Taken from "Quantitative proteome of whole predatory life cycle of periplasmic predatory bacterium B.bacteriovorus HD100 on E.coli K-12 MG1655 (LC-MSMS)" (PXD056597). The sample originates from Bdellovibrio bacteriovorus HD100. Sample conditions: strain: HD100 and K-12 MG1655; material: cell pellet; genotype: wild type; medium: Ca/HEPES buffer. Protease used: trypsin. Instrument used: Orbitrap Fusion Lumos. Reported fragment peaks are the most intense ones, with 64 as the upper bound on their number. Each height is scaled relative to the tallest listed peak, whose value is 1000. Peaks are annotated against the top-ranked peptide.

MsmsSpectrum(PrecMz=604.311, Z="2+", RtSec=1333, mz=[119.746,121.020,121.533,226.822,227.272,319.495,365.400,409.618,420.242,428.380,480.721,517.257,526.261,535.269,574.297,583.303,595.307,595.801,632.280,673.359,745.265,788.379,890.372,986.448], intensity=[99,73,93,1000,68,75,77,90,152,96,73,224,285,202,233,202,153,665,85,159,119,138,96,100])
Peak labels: [(595.80, "prec-17^2"), (517.26, "y4"), (535.27, "b2"), (673.36, "y5"), (595.31, "prec-18^2"), (420.24, "b1"), (788.38, "y6")]
Best candidate: (+304.21)-DDRPMNR
How sure: 90%
Calculated mass: 1206.6100 Da; Matched intensity: 37%; Cleavages seen: 3 of 6; Species: Bdellovibrio bacteriovorus; Order taken from the database: P4-R7